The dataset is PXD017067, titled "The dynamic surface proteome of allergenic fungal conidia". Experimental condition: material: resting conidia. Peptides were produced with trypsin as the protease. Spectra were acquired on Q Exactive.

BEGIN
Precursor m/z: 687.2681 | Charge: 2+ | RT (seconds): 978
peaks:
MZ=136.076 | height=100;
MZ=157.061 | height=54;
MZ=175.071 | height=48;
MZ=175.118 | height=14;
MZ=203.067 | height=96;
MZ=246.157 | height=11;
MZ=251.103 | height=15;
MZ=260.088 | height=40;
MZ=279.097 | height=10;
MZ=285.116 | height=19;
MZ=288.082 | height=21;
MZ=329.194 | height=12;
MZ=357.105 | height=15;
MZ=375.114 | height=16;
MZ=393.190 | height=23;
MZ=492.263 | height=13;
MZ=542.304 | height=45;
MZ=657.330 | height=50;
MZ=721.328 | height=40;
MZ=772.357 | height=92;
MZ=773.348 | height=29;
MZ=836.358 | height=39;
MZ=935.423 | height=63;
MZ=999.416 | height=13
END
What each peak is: {"immonium Y": 136.076, "a2": 175.071, "y1": 175.118, "b2": 203.067, "y2": 246.157, "internal DY-28": 251.103, "b3": 260.088, "internal DY": 279.097, "internal DGD": 288.082, "y3-64": 329.194, "b4-18": 357.105, "b4": 375.114, "y3": 393.190, "y4": 492.263, "y5-64": 542.304, "y6-64": 657.330, "y6": 721.328, "y7-64": 772.357, "y7": 836.358, "y8-64": 935.423, "y8": 999.416}
Sequence: SDGDYDDNVM(ox)AR (prob. 99%)
Modified residues: oxidation on M10 | Monoisotopic mass: 1372.5201 Da | Mass error: +1.1 ppm | Matched intensity: 88% | Bond coverage: 9 of 11 | From protein: FAD-linked oxidoreductase fmqD (fmqD, Q4WLW6) | Protein positions: 52-63 | Termini: one end was not made by the enzyme